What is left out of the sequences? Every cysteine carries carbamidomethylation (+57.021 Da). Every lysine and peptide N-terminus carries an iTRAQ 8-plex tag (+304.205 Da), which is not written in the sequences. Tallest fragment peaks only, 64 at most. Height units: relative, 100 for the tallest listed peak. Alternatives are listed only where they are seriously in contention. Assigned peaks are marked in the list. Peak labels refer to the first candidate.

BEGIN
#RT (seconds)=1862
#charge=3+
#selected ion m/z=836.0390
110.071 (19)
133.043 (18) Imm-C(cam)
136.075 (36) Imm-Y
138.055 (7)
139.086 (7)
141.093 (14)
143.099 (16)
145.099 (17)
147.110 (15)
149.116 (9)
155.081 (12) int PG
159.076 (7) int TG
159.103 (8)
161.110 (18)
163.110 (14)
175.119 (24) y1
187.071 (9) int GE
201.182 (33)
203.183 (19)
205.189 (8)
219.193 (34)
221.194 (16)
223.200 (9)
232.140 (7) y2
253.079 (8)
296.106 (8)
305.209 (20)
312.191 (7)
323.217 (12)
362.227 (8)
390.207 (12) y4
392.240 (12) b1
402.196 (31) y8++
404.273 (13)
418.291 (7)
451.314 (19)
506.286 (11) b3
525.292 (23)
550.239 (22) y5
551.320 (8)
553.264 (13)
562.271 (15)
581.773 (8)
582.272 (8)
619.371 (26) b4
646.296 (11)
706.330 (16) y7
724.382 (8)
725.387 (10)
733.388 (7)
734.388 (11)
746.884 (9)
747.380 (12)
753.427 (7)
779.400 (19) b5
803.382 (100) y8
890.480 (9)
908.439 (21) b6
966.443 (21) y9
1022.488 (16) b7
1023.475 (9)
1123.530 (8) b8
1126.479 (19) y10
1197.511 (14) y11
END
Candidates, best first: {"SGGLCENTGEACYPGVCGTGR": "99%"}
Chemical formula: C93[13C]7H160N31[15N]O37S3
Calculated monoisotopic mass: 2505.0989 Da
Explained intensity: 46%
Protein match: Putative basement membrane-specific heparan sulfate proteoglycan core protein isoform X11 (C7M84_005268, A0A3R7SUV3)
Residues: 1959-1979
Taxon: Penaeus vannamei
Measured neutral mass: 2505.095 Da
Specificity: one end was not made by the enzyme

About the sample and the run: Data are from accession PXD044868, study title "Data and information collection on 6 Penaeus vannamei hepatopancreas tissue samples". This one is from Penaeus vannamei. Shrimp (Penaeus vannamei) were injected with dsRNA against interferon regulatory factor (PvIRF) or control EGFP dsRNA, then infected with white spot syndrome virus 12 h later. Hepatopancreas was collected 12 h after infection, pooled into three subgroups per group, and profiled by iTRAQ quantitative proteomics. Sample details: material: hepatopancreas; treatment: white spot syndrome virus infection; time: 12 h post infection. Protein digestion was performed with trypsin. The measurements were made on Q Exactive HF.